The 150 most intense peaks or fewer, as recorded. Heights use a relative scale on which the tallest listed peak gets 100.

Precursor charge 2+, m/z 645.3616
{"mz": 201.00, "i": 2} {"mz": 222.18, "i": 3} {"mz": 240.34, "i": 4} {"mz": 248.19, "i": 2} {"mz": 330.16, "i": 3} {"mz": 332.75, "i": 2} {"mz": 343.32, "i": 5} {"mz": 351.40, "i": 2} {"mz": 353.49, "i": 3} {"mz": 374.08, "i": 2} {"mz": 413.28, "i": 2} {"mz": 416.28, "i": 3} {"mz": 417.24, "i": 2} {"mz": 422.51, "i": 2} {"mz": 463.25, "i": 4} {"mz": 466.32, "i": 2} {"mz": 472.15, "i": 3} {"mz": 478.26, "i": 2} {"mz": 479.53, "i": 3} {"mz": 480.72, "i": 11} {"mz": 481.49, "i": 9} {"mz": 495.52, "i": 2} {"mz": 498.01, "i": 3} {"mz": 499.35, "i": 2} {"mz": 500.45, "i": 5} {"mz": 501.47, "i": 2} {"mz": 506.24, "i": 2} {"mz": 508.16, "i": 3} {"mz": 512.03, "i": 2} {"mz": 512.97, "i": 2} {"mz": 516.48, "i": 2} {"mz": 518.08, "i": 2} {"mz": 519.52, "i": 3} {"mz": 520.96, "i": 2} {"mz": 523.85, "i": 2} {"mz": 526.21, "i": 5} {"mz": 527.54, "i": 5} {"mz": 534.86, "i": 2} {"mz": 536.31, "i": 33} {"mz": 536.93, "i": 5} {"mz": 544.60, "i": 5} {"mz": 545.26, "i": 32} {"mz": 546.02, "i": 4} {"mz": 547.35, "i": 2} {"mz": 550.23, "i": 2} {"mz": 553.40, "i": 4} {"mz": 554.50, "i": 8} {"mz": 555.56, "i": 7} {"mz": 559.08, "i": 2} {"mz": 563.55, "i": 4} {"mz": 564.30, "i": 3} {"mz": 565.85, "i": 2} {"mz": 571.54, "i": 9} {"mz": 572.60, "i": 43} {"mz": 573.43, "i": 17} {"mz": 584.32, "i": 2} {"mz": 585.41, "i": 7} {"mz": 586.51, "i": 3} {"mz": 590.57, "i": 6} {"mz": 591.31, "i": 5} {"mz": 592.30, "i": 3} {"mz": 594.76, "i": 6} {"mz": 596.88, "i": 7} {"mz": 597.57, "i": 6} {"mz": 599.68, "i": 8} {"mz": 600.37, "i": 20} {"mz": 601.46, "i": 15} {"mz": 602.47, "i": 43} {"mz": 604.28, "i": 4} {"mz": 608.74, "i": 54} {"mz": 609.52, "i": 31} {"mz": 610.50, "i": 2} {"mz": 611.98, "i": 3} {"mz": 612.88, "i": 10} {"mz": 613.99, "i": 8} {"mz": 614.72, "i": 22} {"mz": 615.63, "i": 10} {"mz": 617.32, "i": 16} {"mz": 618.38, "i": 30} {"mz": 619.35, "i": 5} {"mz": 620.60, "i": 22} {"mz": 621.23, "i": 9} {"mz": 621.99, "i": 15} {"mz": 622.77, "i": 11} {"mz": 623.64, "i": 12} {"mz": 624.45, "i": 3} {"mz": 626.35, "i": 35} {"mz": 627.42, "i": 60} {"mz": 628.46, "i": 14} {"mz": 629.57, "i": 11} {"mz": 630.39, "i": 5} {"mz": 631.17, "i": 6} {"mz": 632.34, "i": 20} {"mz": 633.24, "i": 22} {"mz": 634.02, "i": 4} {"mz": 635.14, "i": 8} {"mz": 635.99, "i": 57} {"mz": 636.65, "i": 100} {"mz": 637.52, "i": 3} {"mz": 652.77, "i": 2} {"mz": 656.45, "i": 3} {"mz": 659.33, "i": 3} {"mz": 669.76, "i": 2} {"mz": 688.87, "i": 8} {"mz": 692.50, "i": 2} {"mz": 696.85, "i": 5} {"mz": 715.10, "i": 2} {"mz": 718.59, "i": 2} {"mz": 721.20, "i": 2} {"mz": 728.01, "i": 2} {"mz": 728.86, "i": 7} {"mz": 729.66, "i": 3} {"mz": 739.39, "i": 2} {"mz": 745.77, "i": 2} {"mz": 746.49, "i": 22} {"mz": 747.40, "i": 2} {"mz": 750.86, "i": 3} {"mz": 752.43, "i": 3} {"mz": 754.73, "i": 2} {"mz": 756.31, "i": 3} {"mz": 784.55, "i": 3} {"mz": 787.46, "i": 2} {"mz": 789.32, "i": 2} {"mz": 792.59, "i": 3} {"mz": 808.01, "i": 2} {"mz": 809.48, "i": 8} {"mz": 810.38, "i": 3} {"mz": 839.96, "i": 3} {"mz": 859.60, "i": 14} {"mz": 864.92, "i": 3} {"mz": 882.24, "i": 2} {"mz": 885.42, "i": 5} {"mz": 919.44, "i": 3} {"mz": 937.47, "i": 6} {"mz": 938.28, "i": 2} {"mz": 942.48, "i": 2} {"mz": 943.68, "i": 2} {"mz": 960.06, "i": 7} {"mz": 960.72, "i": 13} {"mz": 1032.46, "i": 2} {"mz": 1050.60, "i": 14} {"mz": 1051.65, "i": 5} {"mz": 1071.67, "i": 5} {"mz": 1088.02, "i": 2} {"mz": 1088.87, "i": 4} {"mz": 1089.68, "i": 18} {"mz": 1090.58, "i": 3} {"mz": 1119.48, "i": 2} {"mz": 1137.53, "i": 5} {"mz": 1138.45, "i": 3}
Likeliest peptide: TVETLQHQLSK[Label:13C(6)]
Estimated confidence: 99%
Modified residues: a heavy SILAC label on K11 | Molecular formula: C49[13C]6H94N16O19 | Monoisotopic mass: 1288.7082 Da | Intensity explained: 25% | Cleavages seen: 8 of 10 | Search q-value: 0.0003 | Source protein: GRIP and coiled-coil domain-containing protein 2 (Gcc2, Q8CHG3) | Protein positions: 1449-1459
Fragment assignments: 222.18 y2-H2O; 240.34 y2; 330.16 b3; 545.26 y9(2+); 600.37 y5-H2O; 618.38 y5; 619.35 y5+i; 636.65 precursor-H2O(2+); 746.49 y6; 747.40 y6+i; 809.48 b7; 810.38 b7+i; 859.60 y7; 937.47 b8; 938.28 b8+i; 960.72 y8; 1050.60 b9; 1051.65 b9+i; 1071.67 y9-H2O; 1089.68 y9; 1090.58 y9+i

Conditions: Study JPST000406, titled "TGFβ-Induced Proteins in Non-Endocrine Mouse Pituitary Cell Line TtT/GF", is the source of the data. The sample under study is from Mus musculus. The sample: strain: TtT/GF; material: cultured cells; silac mix: vehicle (light) and SB431542 TGFβ receptor I inhibitor (heavy); fraction: fraction 14. Digestion: trypsin. Acquisition was done on LTQ Orbitrap. Expect fragment mass errors of up to 0.5 m/z.